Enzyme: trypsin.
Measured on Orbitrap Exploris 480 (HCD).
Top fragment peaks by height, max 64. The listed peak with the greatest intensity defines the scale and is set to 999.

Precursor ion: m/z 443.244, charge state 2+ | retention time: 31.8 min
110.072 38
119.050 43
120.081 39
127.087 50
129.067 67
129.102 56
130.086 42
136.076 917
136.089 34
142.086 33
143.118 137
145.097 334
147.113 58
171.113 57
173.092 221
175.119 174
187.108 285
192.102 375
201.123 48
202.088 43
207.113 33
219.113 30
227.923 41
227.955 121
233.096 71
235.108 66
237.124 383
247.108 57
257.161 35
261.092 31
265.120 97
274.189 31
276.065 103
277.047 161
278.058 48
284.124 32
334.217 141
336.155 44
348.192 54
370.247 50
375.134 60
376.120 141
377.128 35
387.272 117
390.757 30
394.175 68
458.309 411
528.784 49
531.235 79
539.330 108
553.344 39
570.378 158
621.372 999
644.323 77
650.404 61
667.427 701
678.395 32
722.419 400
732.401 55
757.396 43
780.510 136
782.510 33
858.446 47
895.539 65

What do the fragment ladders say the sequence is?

A neutral mass of 884.473 Da follows from the precursor at m/z 443.244 with charge 2+.

y ladder from the C-terminus, baseline water + proton = 19.018:
y1 175.119: +156.101 = R
y2 274.189: +99.070 = V
y3 387.272: +113.083 = L/I
y4 458.309: +71.037 = A
y5 621.372: +163.063 = Y
y6 722.419: +101.047 = T
From the final y ion to the full peptide (MH+): 163.06 = Y

The match is the peptide YTYALVR. Its calculated mass is 884.476 Da. The mass differences alone cannot distinguish L from I.

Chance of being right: 0.99
Annotation:
| m/z | ion |
|---|---|
| 621.372 | y5 |
| 136.076 | imm Y |
| 458.309 | y4 |
| 722.419 | y6 |
| 237.124 | a2 |
| 175.119 | y1 |
| 387.272 | y3 |
| 265.120 | b2 |
| 235.108 | internal YA |
| 247.108 | b2-H2O |
| 348.192 | internal YAL |
| 370.247 | y3-NH3 |
| 336.155 | internal TYA |
| 257.161 | y2-NH3 |
| 207.113 | internal YA-CO |
| 274.189 | y2 |
Probable co-eluting peptide: DVGAETLLHSC[Carbamidomethyl]K, charge 3, m/z 443.89; its peaks: y1 147.113, y3 394.175, y4 531.235, y5 644.323, y7 858.446